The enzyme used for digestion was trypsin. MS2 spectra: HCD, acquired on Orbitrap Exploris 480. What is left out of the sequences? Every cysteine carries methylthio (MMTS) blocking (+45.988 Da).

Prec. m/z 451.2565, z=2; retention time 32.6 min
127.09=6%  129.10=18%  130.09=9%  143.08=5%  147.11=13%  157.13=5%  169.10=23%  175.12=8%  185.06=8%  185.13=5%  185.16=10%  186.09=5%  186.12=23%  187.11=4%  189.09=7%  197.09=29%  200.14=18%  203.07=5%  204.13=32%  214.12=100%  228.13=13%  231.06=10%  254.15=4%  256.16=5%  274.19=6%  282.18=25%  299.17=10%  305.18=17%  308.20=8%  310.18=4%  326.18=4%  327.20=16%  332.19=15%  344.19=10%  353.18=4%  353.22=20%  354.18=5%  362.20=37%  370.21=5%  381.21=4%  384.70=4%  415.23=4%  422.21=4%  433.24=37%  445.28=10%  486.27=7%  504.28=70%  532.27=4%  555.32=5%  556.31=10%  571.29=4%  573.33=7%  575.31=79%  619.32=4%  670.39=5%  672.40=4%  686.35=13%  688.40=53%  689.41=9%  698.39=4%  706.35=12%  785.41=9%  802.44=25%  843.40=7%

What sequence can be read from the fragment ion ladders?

A precursor at m/z 451.2565 with charge 2+ means a neutral mass of 900.498 Da.

y series, read from the C-terminus, starting from water plus a proton (19.018):
y1 147.11: +128.09 = K
y2 204.13: +57.02 = G
y3 305.18: +101.05 = T
y4 362.20: +57.02 = G
y5 433.24: +71.04 = A
y6 504.28: +71.04 = A
y7 575.31: +71.03 = A
y8 688.40: +113.09 = L/I
y9 802.44: +114.04 = N
Gap from the last y ion to MH+: 99.07 = V

Reading the b ions from the N-terminus, with a proton (1.007) as the start:
b2 214.12: +213.11 = a gap (could be G + R, or N + V, in either order)
b3 327.20: +113.08 = L/I
b ion 698.39: +371.19 = a gap (residues unknown)
(MH+ - H2O) less the final b ion: 185.11 = a gap (could be G + K, in either order)

The peptide VNLAAAGTGK is the match, with a theoretical mass of 900.503 Da. These steps cannot tell L from I.

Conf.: secure
Fragment matches:
129.10 → y_1-H2O
130.09 → y_1-NH3
143.08 → int. AA
147.11 → y_1
157.13 → int. LA-CO
185.13 → int. LA
186.12 → a_2
187.11 → y_2-NH3
197.09 → b_2-NH3
200.14 → int. NL-CO
204.13 → y_2
214.12 → b_2
228.13 → int. NL
256.16 → int. LAA
299.17 → int. NLA
305.18 → y_3
310.18 → b_3-NH3
327.20 → b_3
344.19 → y_4-H2O
362.20 → y_4
370.21 → int. NLAA
381.21 → b_4-NH3
415.23 → y_5-H2O
433.24 → y_5
486.27 → y_6-H2O
504.28 → y_6
575.31 → y_7
670.39 → y_8-H2O
688.40 → y_8
698.39 → b_8
785.41 → y_9-NH3
802.44 → y_9